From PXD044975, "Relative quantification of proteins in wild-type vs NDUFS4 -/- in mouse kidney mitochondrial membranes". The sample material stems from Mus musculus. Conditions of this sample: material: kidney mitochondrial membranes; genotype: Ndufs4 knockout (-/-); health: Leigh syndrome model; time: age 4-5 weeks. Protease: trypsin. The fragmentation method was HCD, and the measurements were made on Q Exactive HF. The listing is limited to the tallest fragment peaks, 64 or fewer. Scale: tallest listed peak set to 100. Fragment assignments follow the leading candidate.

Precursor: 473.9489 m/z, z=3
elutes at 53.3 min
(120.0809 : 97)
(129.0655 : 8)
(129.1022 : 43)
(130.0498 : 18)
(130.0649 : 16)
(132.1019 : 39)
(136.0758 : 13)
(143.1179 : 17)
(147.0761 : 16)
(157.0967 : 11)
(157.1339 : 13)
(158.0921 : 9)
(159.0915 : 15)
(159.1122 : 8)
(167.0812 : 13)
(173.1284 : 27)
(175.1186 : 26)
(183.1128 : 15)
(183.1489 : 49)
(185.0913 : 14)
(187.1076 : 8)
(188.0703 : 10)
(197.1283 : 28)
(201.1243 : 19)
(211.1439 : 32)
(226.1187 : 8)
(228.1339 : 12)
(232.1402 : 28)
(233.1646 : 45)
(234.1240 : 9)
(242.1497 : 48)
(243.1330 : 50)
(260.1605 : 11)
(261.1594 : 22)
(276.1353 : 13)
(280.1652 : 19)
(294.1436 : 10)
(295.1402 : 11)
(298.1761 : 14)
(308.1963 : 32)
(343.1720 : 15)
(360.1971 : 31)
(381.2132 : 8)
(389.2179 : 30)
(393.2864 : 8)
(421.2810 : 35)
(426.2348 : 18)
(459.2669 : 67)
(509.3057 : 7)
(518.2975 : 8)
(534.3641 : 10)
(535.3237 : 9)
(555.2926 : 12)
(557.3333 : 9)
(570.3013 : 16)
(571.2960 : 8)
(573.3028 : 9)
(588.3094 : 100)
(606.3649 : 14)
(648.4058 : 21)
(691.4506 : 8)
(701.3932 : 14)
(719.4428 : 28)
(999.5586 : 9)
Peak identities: 588.3094 [y5]; 459.2669 [y4]; 183.1489 [a2]; 421.2810 [b4]; 308.1963 [b3]; 211.1439 [b2]; 360.1971 [y3]; 232.1402 [y2]; 719.4428 [b7]; 175.1186 [y1]; 648.4058 [b6]; 570.3013 [y5-H2O]; 343.1720 [y3-NH3]; 701.3932 [y6]; 606.3649 [internal-PPILNA]; 534.3641 [b5]; 158.0921 [y1-NH3]; 999.5586 [y9]; 535.3237 [internal-PPILN]; 691.4506 [a7]; 393.2864 [a4]; 509.3057 [internal-PILNA]
Match: LPPILNALEVQGR
Probability: 99%
Modified residues: none
Calculated monoisotopic mass: 1418.8245 Da
Precursor error: +0.2 ppm
Intensity explained: 41%
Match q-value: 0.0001
Protein match: ATP synthase F(1) complex catalytic subunit beta, mitochondrial (Atp5f1b, P56480)
Protein positions: 79-91
Cleavage: one end was not made by the enzyme
Stretches of unproven order: L1-P2